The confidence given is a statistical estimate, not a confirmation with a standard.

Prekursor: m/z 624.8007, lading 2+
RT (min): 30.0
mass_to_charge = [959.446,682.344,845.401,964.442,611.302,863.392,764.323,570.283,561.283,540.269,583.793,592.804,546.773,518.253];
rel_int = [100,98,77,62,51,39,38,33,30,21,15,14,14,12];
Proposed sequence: AAFNYAATEYK, probability 0.99
PTMs: none
Chemical formula: C58H81N13O18
Mass error: +3.7 ppm
Backbone bonds with an ion: 5 of 10
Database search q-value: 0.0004
Order taken from the database: A1-F3, T8-K11
Ions assigned: 540.269 y4; 611.302 y5; 682.344 y6; 845.401 y7; 959.446 y8

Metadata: Source species: Arabidopsis thaliana. Conditions of this sample: strain: Col-0; time: 2.5 weeks growth; medium: soil, 16 hour photoperiod. The sample was digested using trypsin. Measured on Q Exactive.